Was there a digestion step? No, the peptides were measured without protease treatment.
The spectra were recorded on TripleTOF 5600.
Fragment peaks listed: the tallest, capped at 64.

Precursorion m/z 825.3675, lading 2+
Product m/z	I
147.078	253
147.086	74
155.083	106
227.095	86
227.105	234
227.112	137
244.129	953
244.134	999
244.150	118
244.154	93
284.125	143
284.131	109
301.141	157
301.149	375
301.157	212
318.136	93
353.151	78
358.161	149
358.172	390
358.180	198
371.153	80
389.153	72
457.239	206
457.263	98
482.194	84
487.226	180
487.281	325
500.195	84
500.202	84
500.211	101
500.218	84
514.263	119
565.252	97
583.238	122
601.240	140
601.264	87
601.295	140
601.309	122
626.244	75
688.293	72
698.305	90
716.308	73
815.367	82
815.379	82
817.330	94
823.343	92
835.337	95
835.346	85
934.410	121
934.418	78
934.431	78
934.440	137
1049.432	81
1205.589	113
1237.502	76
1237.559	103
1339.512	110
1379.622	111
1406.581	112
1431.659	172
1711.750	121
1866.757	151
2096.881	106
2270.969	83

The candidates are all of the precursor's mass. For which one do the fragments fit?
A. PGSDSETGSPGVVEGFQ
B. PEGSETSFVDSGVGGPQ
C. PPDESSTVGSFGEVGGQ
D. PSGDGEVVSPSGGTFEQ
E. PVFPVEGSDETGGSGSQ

Answer: B (PEGSETSFVDSGVGGPQ). The b and y ion matches total 2 for A, 18 for B, 1 for C, 1 for D and 1 for E.

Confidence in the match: 0.99
Identified fragments: y2 = 244.13, y4 = 358.17, y3 = 301.15, y1 = 147.08, b2 = 227.11, y5 = 457.24, b3 = 284.13, b6 = 601.24, y7 = 601.30, b6-H2O = 583.24, y6 = 514.26, b15 = 1406.58, int. GP = 155.08, b8-H2O = 817.33, y8-H2O = 698.31, b8 = 835.35, b5 = 500.20, b5-H2O = 482.19, y9 = 815.38, b10 = 1049.43, b4 = 371.15, b4-H2O = 353.15, b9 = 934.42, y8 = 716.31